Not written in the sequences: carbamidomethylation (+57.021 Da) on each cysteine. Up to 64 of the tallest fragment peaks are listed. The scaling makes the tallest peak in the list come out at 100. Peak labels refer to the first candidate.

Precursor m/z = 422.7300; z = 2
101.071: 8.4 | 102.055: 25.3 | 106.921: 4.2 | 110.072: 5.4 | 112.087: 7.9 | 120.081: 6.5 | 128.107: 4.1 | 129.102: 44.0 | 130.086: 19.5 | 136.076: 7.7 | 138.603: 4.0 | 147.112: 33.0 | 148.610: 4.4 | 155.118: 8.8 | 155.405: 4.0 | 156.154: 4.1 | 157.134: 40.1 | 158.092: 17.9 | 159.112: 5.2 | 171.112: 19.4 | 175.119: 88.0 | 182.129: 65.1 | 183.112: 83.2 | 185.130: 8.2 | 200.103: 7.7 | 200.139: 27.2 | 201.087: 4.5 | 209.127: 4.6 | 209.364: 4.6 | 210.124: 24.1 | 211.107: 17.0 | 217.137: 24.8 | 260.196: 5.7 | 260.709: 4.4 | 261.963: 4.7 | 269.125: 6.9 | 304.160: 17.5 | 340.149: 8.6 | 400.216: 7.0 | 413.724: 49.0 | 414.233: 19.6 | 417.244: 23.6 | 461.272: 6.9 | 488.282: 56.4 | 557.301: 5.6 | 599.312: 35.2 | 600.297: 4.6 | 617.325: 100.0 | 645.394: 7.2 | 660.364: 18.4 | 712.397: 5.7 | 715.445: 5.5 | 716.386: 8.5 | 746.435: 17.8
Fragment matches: y1 +R 175.119, y2 +E 304.160, y3 +L 417.244, y4 +A 488.282, y5 +E 617.325, y6 +V 716.386, y1-NH3 158.092, y3-NH3 400.216, y5-H2O 599.312, y5-NH3 600.297, b2-H2O 210.124, b2-NH3 211.107, b3-NH3 340.149, a1 101.071, a2 200.139, parent-H2O^2+ 413.724, int(EA) 201.087, imm. E 102.055, imm. R-NH3 112.087
ID: QVEALER, 99%
Modifications: none; Monoisotopic mass: 843.4450 Da; Error: +0.5 ppm; Share of listed intensity explained: 50%; Bond coverage: 6 of 6; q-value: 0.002; Taxon: Homo sapiens; Precursor neutral mass: 843.445 Da; Residues whose order the peaks leave open: none

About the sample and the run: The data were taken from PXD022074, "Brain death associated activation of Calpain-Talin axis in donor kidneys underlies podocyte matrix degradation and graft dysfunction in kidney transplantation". Species: Homo sapiens. Conditions of this sample: run type: fraction series; material: kidney cortex biopsy, pooled; fraction: gel slice 05. Enzyme: trypsin. Acquisition was done on Q Exactive HF.